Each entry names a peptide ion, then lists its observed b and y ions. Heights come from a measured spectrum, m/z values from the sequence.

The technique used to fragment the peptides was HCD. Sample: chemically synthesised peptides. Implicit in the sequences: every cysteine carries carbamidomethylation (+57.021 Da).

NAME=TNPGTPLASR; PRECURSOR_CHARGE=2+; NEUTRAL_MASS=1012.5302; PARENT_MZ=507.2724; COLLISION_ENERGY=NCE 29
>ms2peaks
175.119 <3> <y1>
216.098 <35> <b2>
262.151 <2> <y2>
272.166 <4> <y5^2>
322.690 <2> <y6^2>
333.188 <3> <y3>
370.172 <1> <b4>
399.727 <100> <y8^2>
456.749 <3> <y9^2>
543.325 <37> <y5>
644.373 <6> <y6>
701.394 <9> <y7>
798.447 <65> <y8>

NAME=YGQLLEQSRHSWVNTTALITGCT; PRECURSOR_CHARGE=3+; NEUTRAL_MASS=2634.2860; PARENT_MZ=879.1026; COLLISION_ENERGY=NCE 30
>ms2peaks
120.066 <6> <y1>
280.096 <42> <y2>
337.118 <8> <y3>
349.151 <21> <b3>
438.165 <17> <y4>
462.235 <7> <b4>
551.249 <8> <y5>
575.319 <5> <b5>
650.326 <11> <b11^2>
743.365 <16> <b12^2>
792.900 <27> <b13^2>
849.921 <23> <b14^2>
900.445 <14> <b15^2>
937.466 <5> <y9>
950.969 <25> <b16^2>
986.487 <100> <b17^2>
1043.029 <70> <b18^2>
1075.553 <7> <b9>
1099.571 <8> <b19^2>
1212.612 <11> <b10>
1299.644 <7> <b11>
1485.723 <6> <b12>
1584.792 <8> <b13>

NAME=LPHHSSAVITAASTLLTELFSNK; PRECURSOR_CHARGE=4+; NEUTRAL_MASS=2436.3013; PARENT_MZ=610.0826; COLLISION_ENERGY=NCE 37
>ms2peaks
147.113 <20> <y1>
211.144 <19> <b2>
244.126 <32> <b7^3>
261.156 <51> <y2>
348.188 <94> <y3>
415.219 <42> <b8^2>
471.761 <19> <b9^2>
495.256 <78> <y4>
496.272 <14> <b15^3>
522.285 <45> <b10^2>
557.804 <73> <b11^2>
593.322 <60> <b12^2>
608.340 <55> <y5>
730.363 <34> <b7>
737.383 <47> <y6>
829.432 <85> <b8>
838.430 <100> <y7>
942.516 <41> <b9>
951.515 <53> <y8>
1185.637 <17> <b12>

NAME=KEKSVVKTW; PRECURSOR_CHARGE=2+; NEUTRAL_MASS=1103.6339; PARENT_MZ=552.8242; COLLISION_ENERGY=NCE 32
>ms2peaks
205.097 <100> <y1>
258.145 <19> <b2>
306.145 <100> <y2>
386.240 <20> <b3>
400.255 <19> <b7^2>
424.255 <22> <y7^2>
434.240 <35> <y3>
450.779 <61> <b8^2>
473.272 <12> <b4>
488.777 <10> <y8^2>
533.308 <16> <y4>
572.340 <30> <b5>
632.377 <9> <y5>
671.409 <64> <b6>
719.409 <70> <y6>
799.504 <44> <b7>
847.504 <45> <y7>
900.551 <20> <b8>
976.546 <30> <y8>